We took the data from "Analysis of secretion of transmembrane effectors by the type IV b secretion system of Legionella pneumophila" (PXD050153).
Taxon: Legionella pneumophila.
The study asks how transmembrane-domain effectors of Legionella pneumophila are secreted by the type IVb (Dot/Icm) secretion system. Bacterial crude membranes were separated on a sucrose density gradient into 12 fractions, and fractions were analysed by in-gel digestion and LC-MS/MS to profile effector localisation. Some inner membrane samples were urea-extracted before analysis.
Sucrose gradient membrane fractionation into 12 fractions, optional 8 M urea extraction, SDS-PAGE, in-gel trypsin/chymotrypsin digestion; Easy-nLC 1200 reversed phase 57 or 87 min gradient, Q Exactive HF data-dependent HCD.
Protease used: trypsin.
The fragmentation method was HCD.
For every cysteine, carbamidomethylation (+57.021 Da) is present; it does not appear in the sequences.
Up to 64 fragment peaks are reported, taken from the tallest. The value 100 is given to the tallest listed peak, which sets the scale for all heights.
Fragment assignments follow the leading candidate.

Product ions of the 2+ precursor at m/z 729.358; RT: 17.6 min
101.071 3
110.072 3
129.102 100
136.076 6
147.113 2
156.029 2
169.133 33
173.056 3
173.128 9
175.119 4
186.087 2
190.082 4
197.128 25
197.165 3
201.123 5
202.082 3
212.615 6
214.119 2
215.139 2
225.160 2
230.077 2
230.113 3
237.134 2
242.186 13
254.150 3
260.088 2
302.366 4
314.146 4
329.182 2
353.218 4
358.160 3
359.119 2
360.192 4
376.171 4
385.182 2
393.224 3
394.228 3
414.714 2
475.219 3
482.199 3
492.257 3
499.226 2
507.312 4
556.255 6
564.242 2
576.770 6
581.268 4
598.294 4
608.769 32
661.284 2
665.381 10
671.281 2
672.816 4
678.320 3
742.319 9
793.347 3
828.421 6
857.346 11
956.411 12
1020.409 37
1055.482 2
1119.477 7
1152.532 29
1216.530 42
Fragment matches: 175.119 (y1 +R) | 556.255 (y4 +M[Oxidation]AY) | 671.281 (y5 +D) | 742.319 (y6 +A) | 857.346 (y7 +D) | 1020.409 (y8 +Y) | 1119.477 (y9 +V) | 1216.530 (y10 +P) | 608.769 (y10^2) | 672.816 (y11^2 +K) | 242.186 (b2 +LK) | 492.257 (y4-CH4SO) | 678.320 (y6-CH4SO) | 793.347 (y7-CH4SO) | 956.411 (y8-CH4SO) | 1055.482 (y9-CH4SO) | 1152.532 (y10-CH4SO) | 576.770 (y10-CH4SO^2) | 225.160 (b2-NH3) | 360.192 (int PVY) | 475.219 (int PVYD) | 661.284 (int PVYDAD) | 136.076 (immonium Y)
Best hit: LKPVYDADM[Oxidation]AYR
Probability: 0.99
Calculated mass: 1456.7021 Da
Share of listed intensity explained: 46%
Backbone bonds with an ion: 9 of 11
Precursor neutral mass: 1456.701 Da
Peptide ends: one end was not made by the enzyme
Residues the ladder does not order: M9-Y11